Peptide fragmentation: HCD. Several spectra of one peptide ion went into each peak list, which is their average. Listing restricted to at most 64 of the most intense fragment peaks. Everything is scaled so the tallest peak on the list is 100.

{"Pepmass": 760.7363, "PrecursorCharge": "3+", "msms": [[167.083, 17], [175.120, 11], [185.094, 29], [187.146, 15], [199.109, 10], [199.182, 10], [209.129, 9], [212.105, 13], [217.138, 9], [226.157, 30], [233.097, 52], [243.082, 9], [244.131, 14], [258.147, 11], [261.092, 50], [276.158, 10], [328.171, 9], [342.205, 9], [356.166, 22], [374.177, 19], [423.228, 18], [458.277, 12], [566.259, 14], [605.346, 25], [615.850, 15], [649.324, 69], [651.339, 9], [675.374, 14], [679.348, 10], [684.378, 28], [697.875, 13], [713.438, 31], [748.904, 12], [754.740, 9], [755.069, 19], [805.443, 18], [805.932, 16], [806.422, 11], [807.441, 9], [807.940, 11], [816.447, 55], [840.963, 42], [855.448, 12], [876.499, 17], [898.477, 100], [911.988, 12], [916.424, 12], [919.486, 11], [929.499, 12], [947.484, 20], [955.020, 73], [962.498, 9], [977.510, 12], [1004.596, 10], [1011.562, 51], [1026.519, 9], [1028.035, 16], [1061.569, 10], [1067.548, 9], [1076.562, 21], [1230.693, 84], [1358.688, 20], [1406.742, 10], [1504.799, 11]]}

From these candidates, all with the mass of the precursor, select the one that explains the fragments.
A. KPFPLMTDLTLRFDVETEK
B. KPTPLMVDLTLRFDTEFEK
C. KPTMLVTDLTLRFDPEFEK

The answer is KPTMLVTDLTLRFDPEFEK, option C. Match counts for b and y ions: 5 for A, 9 for B and 12 for C.

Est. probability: 99%
Peak annotations: 276.158 (y2) | 423.228 (y3) | 649.324 (y5) | 697.875 (y11^2) | 855.448 (y14^2) | 911.988 (y15^2) | 977.510 (y16^2) | 1028.035 (y17^2) | 1076.562 (y18^2) | 226.157 (b2) | 816.447 (b14^2) | 929.499 (b16^2) | 258.147 (y2-H2O) | 209.129 (b2-NH3) | 807.441 (b14-H2O^2) | 807.940 (b14-NH3^2) | 754.740 (parent-H2O^3) | 755.069 (parent-NH3^3) | 356.166 (internal PEF-H2O) | 374.177 (internal PEF)